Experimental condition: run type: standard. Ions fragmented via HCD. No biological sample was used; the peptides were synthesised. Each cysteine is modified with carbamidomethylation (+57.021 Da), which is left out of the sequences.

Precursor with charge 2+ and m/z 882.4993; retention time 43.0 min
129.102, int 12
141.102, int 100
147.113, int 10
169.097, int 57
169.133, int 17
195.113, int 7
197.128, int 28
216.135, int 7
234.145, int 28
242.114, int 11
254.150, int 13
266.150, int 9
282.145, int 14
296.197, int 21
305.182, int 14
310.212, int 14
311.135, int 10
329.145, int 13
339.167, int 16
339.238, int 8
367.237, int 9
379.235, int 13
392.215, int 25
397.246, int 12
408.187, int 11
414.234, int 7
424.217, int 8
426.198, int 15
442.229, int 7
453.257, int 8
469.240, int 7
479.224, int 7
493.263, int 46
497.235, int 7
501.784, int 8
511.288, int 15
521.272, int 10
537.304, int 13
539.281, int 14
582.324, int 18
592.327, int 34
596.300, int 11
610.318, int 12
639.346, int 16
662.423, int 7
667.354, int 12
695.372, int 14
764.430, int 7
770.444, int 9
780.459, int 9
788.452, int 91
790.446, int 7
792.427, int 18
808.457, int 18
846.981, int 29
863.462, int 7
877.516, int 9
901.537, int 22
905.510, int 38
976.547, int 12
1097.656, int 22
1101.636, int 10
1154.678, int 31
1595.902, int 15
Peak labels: 129.102: y1-H2O, 141.102: a2, 147.113: y1, 169.097: b2, 169.133: int PV-CO, 195.113: int PP, 197.128: int PV, 216.135: y2-H2O, 234.145: y2, 242.114: int PSG, 254.150: int GPV, 266.150: b3, 282.145: int PPS, 296.197: int PVV, 305.182: y3, 310.212: int PVL, 329.145: int PSGS, 339.167: int PPSG, 367.237: int LGPV, 392.215: y4, 397.246: int PVVT, 426.198: int PPSGS, 442.229: int PSGSL, 469.240: a6, 479.224: b6-H2O, 493.263: y5, 497.235: b6, 539.281: int PPSGSL, 582.324: a7, 592.327: y6, 610.318: b7, 770.444: y8-H2O, 788.452: y8, 846.981: y18++, 863.462: b10, 901.537: y9, 976.547: b11, 1097.656: y11, 1154.678: y12, 1595.902: y17
Candidates, best first: {"APPSGSLGPVLPVVTSASK": 0.99}
PTMs: none
Elemental formula: C79H134N20O25
Monoisotopic mass: 1762.9829 Da
Precursor mass error: +0.6 ppm
Matched intensity: 75%
Cleavages seen: 14 of 18
Neutral mass: 1762.984 Da
Residues whose order the peaks leave open: S4-S6, P9-V10, P12-V13